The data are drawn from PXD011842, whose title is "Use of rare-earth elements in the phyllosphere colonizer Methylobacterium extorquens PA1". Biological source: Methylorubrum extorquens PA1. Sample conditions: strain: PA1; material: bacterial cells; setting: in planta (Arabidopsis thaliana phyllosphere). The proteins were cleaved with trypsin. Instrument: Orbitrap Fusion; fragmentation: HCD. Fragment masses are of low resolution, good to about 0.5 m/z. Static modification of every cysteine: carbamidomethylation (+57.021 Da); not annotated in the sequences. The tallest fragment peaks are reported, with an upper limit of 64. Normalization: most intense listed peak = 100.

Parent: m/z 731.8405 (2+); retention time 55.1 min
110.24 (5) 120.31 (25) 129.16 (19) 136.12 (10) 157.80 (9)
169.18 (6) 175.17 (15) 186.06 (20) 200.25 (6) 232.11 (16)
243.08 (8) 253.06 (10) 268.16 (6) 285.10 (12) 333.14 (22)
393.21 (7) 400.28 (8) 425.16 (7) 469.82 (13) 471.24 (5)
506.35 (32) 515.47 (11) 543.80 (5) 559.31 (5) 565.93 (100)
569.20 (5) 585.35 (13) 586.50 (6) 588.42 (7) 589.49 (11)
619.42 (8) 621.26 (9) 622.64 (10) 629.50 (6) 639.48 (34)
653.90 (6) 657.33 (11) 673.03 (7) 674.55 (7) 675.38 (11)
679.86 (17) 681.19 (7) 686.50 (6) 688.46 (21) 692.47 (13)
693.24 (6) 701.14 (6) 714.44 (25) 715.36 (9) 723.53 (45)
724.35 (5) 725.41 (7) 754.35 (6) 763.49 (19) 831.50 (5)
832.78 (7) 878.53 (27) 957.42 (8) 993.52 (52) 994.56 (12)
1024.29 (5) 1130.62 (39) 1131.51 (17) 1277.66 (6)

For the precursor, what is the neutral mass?
The expression (m/z − 1.00728) × 2 evaluates to 1461.666 Da.

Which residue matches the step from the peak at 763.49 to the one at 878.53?
Gap: 115.04 | Match: aspartate (D) | Residue mass: 115.03

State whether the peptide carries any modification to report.
No modification to report.

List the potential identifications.
NAFHDDAADLFAR
Probability: 0.99

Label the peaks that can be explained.
565.93: y10++ | 993.52: y9 | 1130.62: y10 | 639.48: y11++ | 506.35: y4 | 878.53: y8 | 120.31: imm. F | 333.14: b3 | 186.06: b2 | 763.49: y7 | 1131.51: y10 iso1 | 175.17: y1 | 585.35: b5 | 692.47: y6 | 994.56: y9 iso1 | 621.26: y5 | 957.42: b9 | 393.21: y3 | 674.55: y6-H2O | 586.50: b5 iso1 | 1277.66: y11 | 169.18: b2-NH3 | 754.35: b7-NH3 | 110.24: imm. H

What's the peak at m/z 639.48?
m/z 639.48 represents y11++, namely the last 11 residues (FHDDAADLFAR), charge 2+.

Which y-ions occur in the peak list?
y1, y3, y4, y5, y6, y7, y8, y9, y10 and y11.

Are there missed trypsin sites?
None.

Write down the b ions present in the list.
b2, b3, b5 and b9.